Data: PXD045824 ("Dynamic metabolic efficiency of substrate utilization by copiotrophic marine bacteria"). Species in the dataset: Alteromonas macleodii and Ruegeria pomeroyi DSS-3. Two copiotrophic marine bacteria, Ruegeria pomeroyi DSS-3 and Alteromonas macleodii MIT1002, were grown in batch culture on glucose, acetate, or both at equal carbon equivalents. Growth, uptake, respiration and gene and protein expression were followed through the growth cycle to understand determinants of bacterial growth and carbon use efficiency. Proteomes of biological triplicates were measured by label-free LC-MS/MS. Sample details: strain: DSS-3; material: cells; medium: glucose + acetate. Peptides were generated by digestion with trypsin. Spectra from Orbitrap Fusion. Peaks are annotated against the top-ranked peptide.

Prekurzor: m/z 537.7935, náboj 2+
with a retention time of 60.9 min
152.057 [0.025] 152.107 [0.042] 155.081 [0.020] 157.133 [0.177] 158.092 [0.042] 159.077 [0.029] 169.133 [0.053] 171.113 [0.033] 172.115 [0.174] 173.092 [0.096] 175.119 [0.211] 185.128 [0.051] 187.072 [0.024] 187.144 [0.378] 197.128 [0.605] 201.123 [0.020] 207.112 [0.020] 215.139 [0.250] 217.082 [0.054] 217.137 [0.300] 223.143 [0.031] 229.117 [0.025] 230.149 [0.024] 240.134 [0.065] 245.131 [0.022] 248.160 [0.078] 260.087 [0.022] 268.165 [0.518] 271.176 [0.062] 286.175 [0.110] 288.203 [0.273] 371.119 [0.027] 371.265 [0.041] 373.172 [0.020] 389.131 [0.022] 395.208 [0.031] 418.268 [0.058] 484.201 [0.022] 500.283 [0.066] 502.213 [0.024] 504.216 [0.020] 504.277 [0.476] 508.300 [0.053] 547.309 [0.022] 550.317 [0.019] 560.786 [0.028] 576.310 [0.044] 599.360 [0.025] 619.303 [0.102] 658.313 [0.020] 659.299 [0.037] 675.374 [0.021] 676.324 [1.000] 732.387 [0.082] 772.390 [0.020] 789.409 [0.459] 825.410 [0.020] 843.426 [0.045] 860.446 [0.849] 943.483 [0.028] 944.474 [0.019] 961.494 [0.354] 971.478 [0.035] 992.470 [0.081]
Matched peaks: internal TA-H2O = 155.08; internal AI-CO = 157.13; y_1-NH3 = 158.09; internal IG = 171.11; internal TA = 173.09; y_1 = 175.12; internal AI = 185.13; a_2 = 187.14; b_2-H2O = 197.13; b_2 = 215.14; internal SE = 217.08; internal GDS = 260.09; b_3-H2O = 268.17; y_2-NH3 = 271.18; b_3 = 286.18; y_2 = 288.20; internal IGDS = 373.17; internal GDSE = 389.13; y_7^2 = 395.21; y_4 = 504.28; y_5 = 619.30; y_6-H2O = 658.31; y_6-NH3 = 659.30; y_6 = 676.32; y_7-NH3 = 772.39; y_7 = 789.41; y_8-NH3 = 843.43; y_8 = 860.45; y_9-H2O = 943.48; y_9-NH3 = 944.47; y_9 = 961.49
Match: ITAIGDSELR [confident, 99%]
PTMs: none; Theoretical neutral mass: 1073.5717 Da; Precursor error: +0.7 ppm; Taxon: Ruegeria pomeroyi; Residues the ladder does not order: S7-E8
Probably co-isolated: MIDEKMEGGAEGLTK (3+, m/z 536.92): b_2 = 245.13; y_2 = 248.16; y_4 = 418.27; y_5 = 547.31; y_8 = 732.39; y_10 = 992.47